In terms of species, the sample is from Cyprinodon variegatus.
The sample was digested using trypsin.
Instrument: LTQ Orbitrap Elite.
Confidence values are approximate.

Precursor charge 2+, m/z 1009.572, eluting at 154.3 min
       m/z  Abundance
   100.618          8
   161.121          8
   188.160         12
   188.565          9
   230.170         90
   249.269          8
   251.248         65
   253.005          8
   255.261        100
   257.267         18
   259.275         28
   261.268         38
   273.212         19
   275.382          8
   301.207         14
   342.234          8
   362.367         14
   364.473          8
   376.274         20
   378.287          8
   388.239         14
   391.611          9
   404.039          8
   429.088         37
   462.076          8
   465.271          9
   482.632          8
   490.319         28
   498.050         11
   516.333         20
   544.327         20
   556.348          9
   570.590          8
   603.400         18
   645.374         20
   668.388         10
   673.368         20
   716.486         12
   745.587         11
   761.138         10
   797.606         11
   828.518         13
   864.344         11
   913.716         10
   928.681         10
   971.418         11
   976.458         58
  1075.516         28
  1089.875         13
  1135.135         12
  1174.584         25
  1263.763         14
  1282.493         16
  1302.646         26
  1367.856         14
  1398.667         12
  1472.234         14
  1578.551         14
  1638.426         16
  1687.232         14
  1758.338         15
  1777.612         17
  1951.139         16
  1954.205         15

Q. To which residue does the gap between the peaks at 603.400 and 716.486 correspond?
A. The gap equals 113.086 and corresponds to leucine or isoleucine (L/I), which has a residue mass of 113.084.

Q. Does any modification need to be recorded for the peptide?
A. Yes, it has a TMT 6/10/11-plex tag on the N-terminus and a TMT 6/10/11-plex tag on K15.

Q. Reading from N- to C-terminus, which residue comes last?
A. That is lysine (K).

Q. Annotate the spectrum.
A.
- y1+ +K[TMT6plex], 376.274
- y2+ +N, 490.319
- y3+ +L, 603.400
- y4+ +L, 716.486
- b1+ +[TMT6plex]-A, 301.207
- b2+ +S, 388.239
- b4+ +GV, 544.327
- b5+ +E, 673.368
- b8+ +GMD, 976.458
- b9+ +V, 1075.516
- b10+ +V, 1174.584
- b11+ +Q, 1302.646
- a1+, 273.212
- a4+, 516.333
- a5+, 645.374
- tag ion, 230.170

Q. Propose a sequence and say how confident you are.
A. [TMT6plex]-ASGVEGMDVVQLLNK[TMT6plex]
Estimated confidence: 99%
Alternatives: none